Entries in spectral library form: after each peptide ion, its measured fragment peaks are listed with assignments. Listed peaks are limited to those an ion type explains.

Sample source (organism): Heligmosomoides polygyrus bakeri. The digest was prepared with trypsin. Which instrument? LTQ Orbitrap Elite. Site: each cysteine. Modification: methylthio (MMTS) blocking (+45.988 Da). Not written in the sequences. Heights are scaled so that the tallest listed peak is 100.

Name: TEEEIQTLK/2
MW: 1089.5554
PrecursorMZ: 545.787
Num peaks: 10
102.054 8 imm E
203.102 92 a2
231.097 66 b2
361.238 18 y3
536.772 10 parent-H2O++
602.382 20 y5
731.425 31 y6
842.463 12 y7-H2O
860.473 100 y7
989.517 11 y8
Match probability: 99%

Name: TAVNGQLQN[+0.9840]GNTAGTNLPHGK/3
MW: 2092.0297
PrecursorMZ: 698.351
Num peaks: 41
101.070 9 imm Q
145.097 57 a2
173.092 100 b2
204.132 17 y2
272.160 29 b3
300.130 21 internal-NGQ
341.191 11 y3
386.204 12 b4
412.225 10 y8++
413.215 11 internal-NGQL
420.234 11 y4-H2O
438.247 70 y4
447.744 10 y9++
554.259 9 b6-NH3
571.284 10 b6
632.306 12 y13-H2O++
641.311 24 y13++
665.374 16 y6
684.367 10 b7
696.331 29 y14-H2O++
705.344 30 y14++
752.876 12 y15-H2O++
761.887 26 y15++
766.424 13 y7
805.432 7 y8-H2O
812.429 8 b8
816.906 8 y16-H2O++
823.444 81 y8
845.416 12 y17-H2O++
854.426 21 y17++
894.484 40 y9
902.437 21 y18-H2O++
911.446 35 y18++
951.972 11 y19-H2O++
960.979 19 y19++
995.529 15 y10
1109.571 6 y11
1166.588 9 y12
1263.602 8 y13-H2O
1281.621 27 y13
1409.679 7 y14
Match probability: 99%